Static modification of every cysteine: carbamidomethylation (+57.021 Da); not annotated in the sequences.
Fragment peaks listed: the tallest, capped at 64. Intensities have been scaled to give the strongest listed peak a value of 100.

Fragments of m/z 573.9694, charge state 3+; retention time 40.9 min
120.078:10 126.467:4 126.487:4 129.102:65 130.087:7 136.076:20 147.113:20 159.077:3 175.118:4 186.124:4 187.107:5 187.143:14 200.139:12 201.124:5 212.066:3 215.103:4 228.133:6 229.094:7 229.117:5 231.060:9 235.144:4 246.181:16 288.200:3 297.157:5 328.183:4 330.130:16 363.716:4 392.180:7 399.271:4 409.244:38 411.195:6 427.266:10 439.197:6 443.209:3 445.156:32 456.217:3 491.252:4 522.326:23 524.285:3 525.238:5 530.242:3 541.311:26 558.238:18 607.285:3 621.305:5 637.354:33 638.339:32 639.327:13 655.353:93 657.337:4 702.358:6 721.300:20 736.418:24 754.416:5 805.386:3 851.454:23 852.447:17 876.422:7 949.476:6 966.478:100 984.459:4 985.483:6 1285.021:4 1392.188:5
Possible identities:
  AKGGINNVDDVDIYVK (very strong, 99%)
Molecular formula: C75H122N20O26 | Monoisotopic mass: 1718.8839 Da | Error: +1.4 ppm | Cleavages seen: 12 of 15 | Taxon: Sordaria macrospora | Order taken from the database: A1-K2, G3-I5
Peak identities:
* 147.11 = y1
* 246.18 = y2
* 409.24 = y3
* 522.33 = y4
* 637.35 = y5
* 736.42 = y6
* 851.45 = y7
* 966.48 = y8
* 200.14 = b2
* 427.27 = b5
* 541.31 = b6
* 655.35 = b7
* 328.18 = b7++
* 754.42 = b8
* 984.46 = b10
* 129.10 = y1-H2O
* 130.09 = y1-NH3
* 120.08 = b3-H2O++
* 297.16 = b4-NH3
* 524.29 = b6-NH3
* 399.27 = a5
* 186.12 = internal KG
* 187.11 = internal VD-CO
* 201.12 = internal DI-CO
* 215.10 = internal VD
* 228.13 = internal IN
* 229.09 = internal NN
* 229.12 = internal DI
* 231.06 = internal DD
* 330.13 = internal VDD
* 392.18 = internal DIY
* 445.16 = internal DDVD
* 491.25 = internal VDIY
* 136.08 = imm(Y)

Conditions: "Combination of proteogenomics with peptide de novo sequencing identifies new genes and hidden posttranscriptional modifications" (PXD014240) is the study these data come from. Species sampled: Sordaria macrospora. Experimental condition: strain: R19027 (wild type); genotype: wild type; genome: PRJNA391581; material: mycelium; time: 7 days; medium: BMM liquid medium; method: trypsin digestion, pH 8. Peptides were produced with trypsin as the protease.